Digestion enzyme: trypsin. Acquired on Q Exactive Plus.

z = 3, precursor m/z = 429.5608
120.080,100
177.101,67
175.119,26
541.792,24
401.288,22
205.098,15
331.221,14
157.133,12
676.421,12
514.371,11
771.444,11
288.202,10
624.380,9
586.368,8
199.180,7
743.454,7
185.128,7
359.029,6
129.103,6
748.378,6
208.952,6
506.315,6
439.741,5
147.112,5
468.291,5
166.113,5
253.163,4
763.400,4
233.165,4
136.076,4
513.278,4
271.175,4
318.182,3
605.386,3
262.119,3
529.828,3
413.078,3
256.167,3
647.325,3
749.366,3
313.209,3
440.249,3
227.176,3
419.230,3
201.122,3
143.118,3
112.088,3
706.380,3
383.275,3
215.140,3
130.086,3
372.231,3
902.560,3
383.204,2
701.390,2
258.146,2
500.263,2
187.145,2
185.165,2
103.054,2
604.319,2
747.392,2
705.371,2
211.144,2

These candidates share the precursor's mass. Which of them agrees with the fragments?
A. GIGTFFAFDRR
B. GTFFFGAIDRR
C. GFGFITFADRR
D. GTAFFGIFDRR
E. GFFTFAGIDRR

Choice C, GFGFITFADRR.

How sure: high, 99%
Peak identities:
- imm. F, 120.080
- a2, 177.101
- y1, 175.119
- y9++, 541.792
- b2, 205.098
- y2, 331.221
- y6-NH3, 748.378
- y2++, 166.113
- y8++, 513.278
- internal-GFI, 318.182
- b3, 262.119
- y5-NH3, 647.325
- y2-H2O, 313.209
- internal-GFIT, 419.230
- imm. R-NH3, 112.088
- internal-IT, 215.140
- y6++, 383.204
- y4-NH3, 500.263
- internal-IT-CO, 187.145
- y6-H2O, 747.392